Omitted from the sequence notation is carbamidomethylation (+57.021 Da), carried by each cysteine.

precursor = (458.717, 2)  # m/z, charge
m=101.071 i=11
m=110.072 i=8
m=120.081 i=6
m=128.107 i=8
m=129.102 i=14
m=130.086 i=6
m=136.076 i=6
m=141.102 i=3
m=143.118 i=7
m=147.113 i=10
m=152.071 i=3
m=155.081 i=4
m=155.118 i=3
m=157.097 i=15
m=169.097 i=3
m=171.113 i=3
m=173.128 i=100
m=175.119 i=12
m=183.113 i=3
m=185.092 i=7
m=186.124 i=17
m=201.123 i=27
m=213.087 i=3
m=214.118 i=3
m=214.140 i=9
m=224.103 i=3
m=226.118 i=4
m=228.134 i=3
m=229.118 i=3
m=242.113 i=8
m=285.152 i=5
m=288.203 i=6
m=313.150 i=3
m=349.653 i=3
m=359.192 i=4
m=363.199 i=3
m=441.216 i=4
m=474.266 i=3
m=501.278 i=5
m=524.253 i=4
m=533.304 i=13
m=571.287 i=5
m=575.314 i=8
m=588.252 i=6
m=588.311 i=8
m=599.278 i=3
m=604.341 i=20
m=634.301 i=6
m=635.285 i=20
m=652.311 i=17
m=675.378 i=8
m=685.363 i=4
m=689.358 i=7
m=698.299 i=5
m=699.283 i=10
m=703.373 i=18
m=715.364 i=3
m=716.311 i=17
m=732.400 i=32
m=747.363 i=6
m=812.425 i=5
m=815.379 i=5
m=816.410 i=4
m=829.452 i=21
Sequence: TVQM(+15.99)M(+15.99)FK [secure]
Formula: C39H65N9O12S2; Explained intensity: 40%; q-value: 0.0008; Protein: Serpin B8 (SERPINB8, P50452); Location: 193-199
Peak labels: y1+ at 147.11, y3+ at 441.22, y4+ at 588.25, y5+ at 716.31, y6+ at 815.38, b2+ at 201.12, y1-H2O+ at 129.10, y1-NH3+ at 130.09, y4-CH4SO+ at 524.25, y5-CH4SO+ at 652.31, y5-NH3+ at 699.28, b2-H2O+ at 183.11, a2+ at 173.13, imm Q at 101.07, imm F at 120.08

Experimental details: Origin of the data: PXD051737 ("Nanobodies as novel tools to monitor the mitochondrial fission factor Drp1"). Sample: Homo sapiens. Sample details: strain: U2OS; material: cell lysate pull-down (bound fraction); extract: nanotrap immunoprecipitation. The digesting enzyme was trypsin. Instrument used: Q Exactive HF. Where isotope peaks gave a fragment's charge, it was converted to its singly charged m/z.